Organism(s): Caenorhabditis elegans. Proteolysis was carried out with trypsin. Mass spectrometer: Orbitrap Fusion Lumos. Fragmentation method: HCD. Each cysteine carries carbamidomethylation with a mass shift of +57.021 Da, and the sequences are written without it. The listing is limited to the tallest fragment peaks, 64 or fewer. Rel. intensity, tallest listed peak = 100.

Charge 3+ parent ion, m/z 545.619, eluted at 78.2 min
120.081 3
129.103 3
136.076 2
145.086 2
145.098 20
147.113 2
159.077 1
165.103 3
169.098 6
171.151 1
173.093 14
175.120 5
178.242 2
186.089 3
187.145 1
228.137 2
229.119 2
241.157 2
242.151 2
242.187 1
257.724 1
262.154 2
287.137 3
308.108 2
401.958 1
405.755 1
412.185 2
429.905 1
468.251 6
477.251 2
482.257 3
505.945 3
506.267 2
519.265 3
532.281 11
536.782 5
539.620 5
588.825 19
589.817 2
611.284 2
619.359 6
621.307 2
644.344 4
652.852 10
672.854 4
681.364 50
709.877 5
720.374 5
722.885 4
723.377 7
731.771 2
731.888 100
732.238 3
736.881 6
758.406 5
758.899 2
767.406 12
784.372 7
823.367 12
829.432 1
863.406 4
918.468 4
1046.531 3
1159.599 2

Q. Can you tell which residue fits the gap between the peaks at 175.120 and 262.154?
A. It works out to 87.034, which fits serine (S) (residue mass 87.032).

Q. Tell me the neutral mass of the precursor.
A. That works out to 1633.835 Da: (m/z − 1.00728) × 3.

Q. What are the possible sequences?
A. TATGQLQCRPIFSR
Probability: 0.99

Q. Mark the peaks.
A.
immonium F	120.081
a(2)	145.098
internal TG	159.077
b(2)	173.093
y(1)	175.120
internal GQ	186.089
internal QL	242.151
y(2)	262.154
internal TGQ	287.137
y(7)^2	468.251
y(8)^2	532.281
prec-H2O^3	539.620
y(9)^2	588.825
y(5)	619.359
y(10)-NH3^2	644.344
y(10)^2	652.852
y(11)-NH3^2	672.854
y(11)^2	681.364
y(12)-H2O^2	722.885
y(12)-NH3^2	723.377
y(12)^2	731.888
y(13)-H2O^2	758.406
y(13)-NH3^2	758.899
y(13)^2	767.406
y(7)-NH3	918.468
y(8)-NH3	1046.531

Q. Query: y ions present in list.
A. y1, y2, y5, y7, y8, y9, y10, y11, y12 and y13.

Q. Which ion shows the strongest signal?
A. Assignment for m/z 731.888: y(12)^2, i.e. the last 12 residues (TGQLQCRPIFSR), charge 2+.

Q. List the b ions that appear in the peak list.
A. b2.